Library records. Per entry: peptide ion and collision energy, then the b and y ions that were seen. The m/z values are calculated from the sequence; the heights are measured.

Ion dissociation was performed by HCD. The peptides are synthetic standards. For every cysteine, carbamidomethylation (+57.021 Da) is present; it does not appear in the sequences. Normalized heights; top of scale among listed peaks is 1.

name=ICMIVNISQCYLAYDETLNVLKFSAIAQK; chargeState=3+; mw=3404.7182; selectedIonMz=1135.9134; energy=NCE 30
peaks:
m/z: 147.113 Int.: 0.050 (y1)
m/z: 274.122 Int.: 0.980 (b2)
m/z: 275.171 Int.: 0.090 (y2)
m/z: 346.208 Int.: 0.280 (y3)
m/z: 405.162 Int.: 1.000 (b3)
m/z: 459.293 Int.: 0.050 (y4)
m/z: 518.247 Int.: 0.210 (b4)
m/z: 530.330 Int.: 0.100 (y5)
m/z: 731.358 Int.: 0.130 (b6)
m/z: 764.430 Int.: 0.210 (y7)
m/z: 844.442 Int.: 0.120 (b7)
m/z: 892.525 Int.: 0.180 (y8)
m/z: 920.496 Int.: 0.040 (y16^2)
m/z: 956.015 Int.: 0.090 (y17^2)
m/z: 1005.609 Int.: 0.150 (y9)
m/z: 1104.678 Int.: 0.030 (y10)
m/z: 1174.104 Int.: 0.030 (y20^2)
m/z: 1218.720 Int.: 0.100 (y11)
m/z: 1238.133 Int.: 0.040 (y21^2)
m/z: 1281.649 Int.: 0.270 (y22^2)
m/z: 1331.805 Int.: 0.030 (y12)
m/z: 1338.191 Int.: 0.080 (y23^2)
m/z: 1395.213 Int.: 0.090 (y24^2)
m/z: 1444.747 Int.: 0.030 (y25^2)
m/z: 1561.895 Int.: 0.040 (y14)
m/z: 1676.922 Int.: 0.030 (y15)
END

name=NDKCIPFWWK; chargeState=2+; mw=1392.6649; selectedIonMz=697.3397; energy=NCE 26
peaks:
m/z: 147.113 Int.: 0.140 (y1)
m/z: 230.077 Int.: 0.080 (b2)
m/z: 333.192 Int.: 0.330 (y2)
m/z: 358.172 Int.: 0.130 (b3)
m/z: 518.203 Int.: 0.250 (b4)
m/z: 519.271 Int.: 0.180 (y3)
m/z: 582.805 Int.: 0.530 (y8^2)
m/z: 631.287 Int.: 0.420 (b5)
m/z: 640.318 Int.: 0.180 (y9^2)
m/z: 666.340 Int.: 0.070 (y4)
m/z: 763.393 Int.: 1.000 (y5)
m/z: 875.408 Int.: 0.100 (b7)
m/z: 876.477 Int.: 0.270 (y6)
m/z: 1036.507 Int.: 0.600 (y7)
m/z: 1061.487 Int.: 0.220 (b8)
m/z: 1164.602 Int.: 0.080 (y8)
m/z: 1247.567 Int.: 0.110 (b9)
END

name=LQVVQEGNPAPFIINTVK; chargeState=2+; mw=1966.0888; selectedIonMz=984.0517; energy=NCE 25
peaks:
m/z: 147.113 Int.: 0.040 (y1)
m/z: 242.150 Int.: 0.360 (b2)
m/z: 341.218 Int.: 0.360 (b3)
m/z: 347.229 Int.: 0.030 (y3)
m/z: 440.287 Int.: 0.200 (b4)
m/z: 461.272 Int.: 0.150 (y4)
m/z: 568.345 Int.: 0.080 (b5)
m/z: 574.356 Int.: 0.190 (y5)
m/z: 687.440 Int.: 0.070 (y6)
m/z: 697.388 Int.: 0.110 (b6)
m/z: 754.409 Int.: 0.030 (b7)
m/z: 764.412 Int.: 0.040 (y14^2)
m/z: 813.946 Int.: 0.050 (y15^2)
m/z: 868.452 Int.: 0.260 (b8)
m/z: 931.561 Int.: 0.490 (y8)
m/z: 965.505 Int.: 0.040 (b9)
m/z: 1002.598 Int.: 0.030 (y9)
m/z: 1036.542 Int.: 0.130 (b10)
m/z: 1099.651 Int.: 1.000 (y10)
m/z: 1213.694 Int.: 0.150 (y11)
m/z: 1270.715 Int.: 0.390 (y12)
m/z: 1393.747 Int.: 0.040 (b13)
m/z: 1399.758 Int.: 0.240 (y13)
m/z: 1527.817 Int.: 0.210 (y14)
m/z: 1626.885 Int.: 0.110 (y15)
END

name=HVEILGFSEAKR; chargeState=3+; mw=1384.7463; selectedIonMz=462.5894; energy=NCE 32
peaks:
m/z: 175.119 Int.: 0.514 (y1)
m/z: 187.629 Int.: 0.057 (y3^2)
m/z: 237.135 Int.: 0.371 (b2)
m/z: 240.134 Int.: 0.057 (b4^2)
m/z: 252.150 Int.: 0.029 (y4^2)
m/z: 295.666 Int.: 0.243 (y5^2)
m/z: 296.676 Int.: 0.043 (b5^2)
m/z: 303.214 Int.: 0.100 (y2)
m/z: 325.187 Int.: 0.029 (b6^2)
m/z: 366.177 Int.: 0.357 (b3)
m/z: 369.201 Int.: 0.100 (y6^2)
m/z: 374.251 Int.: 0.443 (y3)
m/z: 397.711 Int.: 0.129 (y7^2)
m/z: 442.237 Int.: 0.014 (b8^2)
m/z: 454.253 Int.: 0.100 (y8^2)
m/z: 479.261 Int.: 0.757 (b4)
m/z: 503.294 Int.: 0.371 (y4)
m/z: 510.795 Int.: 0.029 (y9^2)
m/z: 575.317 Int.: 0.057 (y10^2)
m/z: 590.326 Int.: 1.000 (y5)
m/z: 592.345 Int.: 0.143 (b5)
m/z: 624.851 Int.: 0.043 (y11^2)
m/z: 649.367 Int.: 0.514 (b6)
m/z: 737.394 Int.: 0.171 (y6)
m/z: 794.416 Int.: 0.557 (y7)
m/z: 796.435 Int.: 0.086 (b7)
m/z: 907.500 Int.: 0.114 (y8)
END